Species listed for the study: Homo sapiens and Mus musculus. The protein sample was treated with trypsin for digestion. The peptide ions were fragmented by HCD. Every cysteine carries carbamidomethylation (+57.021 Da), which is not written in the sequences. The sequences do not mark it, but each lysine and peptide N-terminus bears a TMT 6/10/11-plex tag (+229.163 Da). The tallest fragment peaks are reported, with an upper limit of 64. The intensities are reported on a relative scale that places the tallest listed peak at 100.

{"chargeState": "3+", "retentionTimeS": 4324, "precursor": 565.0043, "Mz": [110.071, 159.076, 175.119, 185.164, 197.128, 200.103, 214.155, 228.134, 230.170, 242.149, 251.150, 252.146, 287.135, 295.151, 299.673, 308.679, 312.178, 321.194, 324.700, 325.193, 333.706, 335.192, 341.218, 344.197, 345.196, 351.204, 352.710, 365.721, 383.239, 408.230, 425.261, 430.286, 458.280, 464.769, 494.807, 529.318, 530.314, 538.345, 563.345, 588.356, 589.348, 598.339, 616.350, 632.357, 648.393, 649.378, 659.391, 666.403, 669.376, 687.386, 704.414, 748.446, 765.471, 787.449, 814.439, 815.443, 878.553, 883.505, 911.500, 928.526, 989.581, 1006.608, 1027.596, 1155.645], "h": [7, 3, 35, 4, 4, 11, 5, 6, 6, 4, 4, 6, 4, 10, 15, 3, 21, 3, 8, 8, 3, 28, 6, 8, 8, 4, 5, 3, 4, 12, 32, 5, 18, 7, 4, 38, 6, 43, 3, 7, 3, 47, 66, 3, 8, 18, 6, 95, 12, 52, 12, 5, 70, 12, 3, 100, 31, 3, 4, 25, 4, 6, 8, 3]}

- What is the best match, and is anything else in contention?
  1. DLASAQLVQILHR - 0.99

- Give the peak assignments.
  175.119 y1, 312.178 y2, 425.261 y3, 538.345 y4, 666.403 y5, 333.706 y5++, 765.471 y6, 383.239 y6++, 878.553 y7, 1006.608 y8, 345.196 b1, 458.280 b2, 529.318 b3, 616.350 b4, 687.386 b5, 815.443 b6, 928.526 b7, 1027.596 b8, 1155.645 b9, 295.151 y2-NH3, 408.230 y3-NH3, 649.378 y5-NH3, 325.193 y5-NH3++, 748.446 y6-NH3, 989.581 y8-NH3, 598.339 b4-H2O, 669.376 b5-H2O, 911.500 b7-NH3, 430.286 a2, 588.356 a4, 659.391 a5, 787.449 a6, 159.076 int AS, 200.103 int AQ, 214.155 int QL-CO, 228.134 int VQ, 242.149 int QL, 251.150 int LH, 287.135 int SAQ, 341.218 int QLV, 110.071 imm(H), 230.170 whole tag

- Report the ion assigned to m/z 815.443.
  Ion b6 is the peak at m/z 815.443: the first 6 residues (DLASAQ), charge 1+.

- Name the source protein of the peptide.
  Rap1 GTPase-GDP dissociation stimulator 1 (Rap1gds1, E9Q912, Mus musculus), residues 528 to 540; the same sequence is also encoded elsewhere (other genes: 1).

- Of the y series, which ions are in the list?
  y1, y2, y3, y4, y5, y6, y7 and y8.